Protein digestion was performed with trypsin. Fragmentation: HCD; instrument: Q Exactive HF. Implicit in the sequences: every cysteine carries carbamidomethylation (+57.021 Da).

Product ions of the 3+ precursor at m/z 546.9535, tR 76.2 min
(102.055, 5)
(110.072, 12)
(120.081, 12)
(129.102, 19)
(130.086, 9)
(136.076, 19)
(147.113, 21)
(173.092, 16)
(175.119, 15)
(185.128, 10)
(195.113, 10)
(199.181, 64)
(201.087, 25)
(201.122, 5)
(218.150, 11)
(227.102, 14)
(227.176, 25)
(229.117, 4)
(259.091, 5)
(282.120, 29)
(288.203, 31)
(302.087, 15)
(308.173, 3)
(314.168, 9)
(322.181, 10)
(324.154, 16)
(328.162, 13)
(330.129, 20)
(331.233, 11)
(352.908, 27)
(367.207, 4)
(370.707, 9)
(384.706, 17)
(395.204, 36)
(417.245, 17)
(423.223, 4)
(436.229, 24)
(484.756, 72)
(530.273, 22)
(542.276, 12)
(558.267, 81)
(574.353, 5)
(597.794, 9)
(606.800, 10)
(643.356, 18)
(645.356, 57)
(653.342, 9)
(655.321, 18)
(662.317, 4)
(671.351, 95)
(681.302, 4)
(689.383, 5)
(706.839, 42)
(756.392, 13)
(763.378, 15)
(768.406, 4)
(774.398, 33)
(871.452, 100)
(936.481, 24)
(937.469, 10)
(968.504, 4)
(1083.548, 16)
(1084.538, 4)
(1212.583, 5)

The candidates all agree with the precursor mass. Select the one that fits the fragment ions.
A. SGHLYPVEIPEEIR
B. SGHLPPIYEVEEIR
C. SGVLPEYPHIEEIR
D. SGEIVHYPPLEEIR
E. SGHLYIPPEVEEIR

(E)

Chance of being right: 99%
Identified fragments: 102.06 is immonium E, 110.07 is immonium H, 136.08 is immonium Y, 175.12 is y1, 195.11 is int(PP), 201.12 is int(EV-CO), 227.10 is int(PE), 229.12 is int(EV), 259.09 is int(EE), 282.12 is b3, 288.20 is y2, 308.17 is int(GHL), 324.15 is int(PPE), 367.21 is a4, 384.71 is b7 2+, 395.20 is b4, 417.25 is y3, 423.22 is int(PPEV), 436.23 is y7 2+, 484.76 is y8 2+, 530.27 is a5, 558.27 is b5, 643.36 is a6, 645.36 is y5, 653.34 is b6-H2O, 671.35 is b6, 756.39 is y6-H2O, 768.41 is b7, 774.40 is y6, 871.45 is y7, 968.50 is y8